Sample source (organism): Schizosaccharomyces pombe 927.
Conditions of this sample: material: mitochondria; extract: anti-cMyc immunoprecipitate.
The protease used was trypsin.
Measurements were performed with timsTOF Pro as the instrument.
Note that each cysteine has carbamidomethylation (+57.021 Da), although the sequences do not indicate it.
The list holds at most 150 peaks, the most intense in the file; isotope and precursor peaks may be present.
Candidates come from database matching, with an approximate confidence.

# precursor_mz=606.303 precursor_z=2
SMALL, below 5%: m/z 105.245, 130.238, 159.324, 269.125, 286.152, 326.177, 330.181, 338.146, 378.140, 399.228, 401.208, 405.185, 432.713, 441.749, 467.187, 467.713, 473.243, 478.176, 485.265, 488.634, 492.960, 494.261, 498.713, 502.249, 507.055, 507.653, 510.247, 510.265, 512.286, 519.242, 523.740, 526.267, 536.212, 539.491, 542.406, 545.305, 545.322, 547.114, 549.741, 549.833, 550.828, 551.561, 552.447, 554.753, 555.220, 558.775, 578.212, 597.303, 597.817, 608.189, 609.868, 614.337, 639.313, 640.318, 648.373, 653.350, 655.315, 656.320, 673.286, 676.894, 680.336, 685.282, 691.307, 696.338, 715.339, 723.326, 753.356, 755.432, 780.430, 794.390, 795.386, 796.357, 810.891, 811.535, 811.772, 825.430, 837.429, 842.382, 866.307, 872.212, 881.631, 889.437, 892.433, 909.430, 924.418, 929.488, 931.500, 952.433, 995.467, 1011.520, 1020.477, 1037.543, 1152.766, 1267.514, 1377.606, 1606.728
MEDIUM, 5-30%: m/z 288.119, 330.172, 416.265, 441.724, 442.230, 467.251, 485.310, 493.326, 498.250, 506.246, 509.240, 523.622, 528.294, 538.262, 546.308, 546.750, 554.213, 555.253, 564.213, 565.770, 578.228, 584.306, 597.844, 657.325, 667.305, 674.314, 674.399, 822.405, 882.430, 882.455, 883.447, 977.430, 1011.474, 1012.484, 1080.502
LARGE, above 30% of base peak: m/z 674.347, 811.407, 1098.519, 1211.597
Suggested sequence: ISEAHEELQR - 99%
Elemental formula: C50H82N16O19; Calculated monoisotopic mass: 1210.5942 Da; Explained intensity: 52%; Bonds covered: 8 of 9; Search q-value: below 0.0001; From protein: ADP-ribosylation factor 1 (arf1, P36579); Location: 100-109; Protein's organism: Schizosaccharomyces pombe; Measured neutral mass: 1210.591 Da; Residues the ladder does not order: Q9-R10
Fragment ions:
y2-NH3: 286.152
internal-SEA: 288.119
internal-EAH: 338.146
b4: 401.208
y3: 416.265
y7++: 441.724
internal-EAHE: 467.187
y8++: 506.246
internal-HEEL: 509.240
a5: 510.265
b5: 538.262
y4: 545.305
prec-H2O++: 597.303
a6: 639.313
a6 isotope: 640.318
y5-NH3: 657.325
b6: 667.305
y5: 674.347
b7: 796.357
y6: 811.407
b8: 909.430
y9-H2O: 1080.502
y9: 1098.519
prec: 1211.597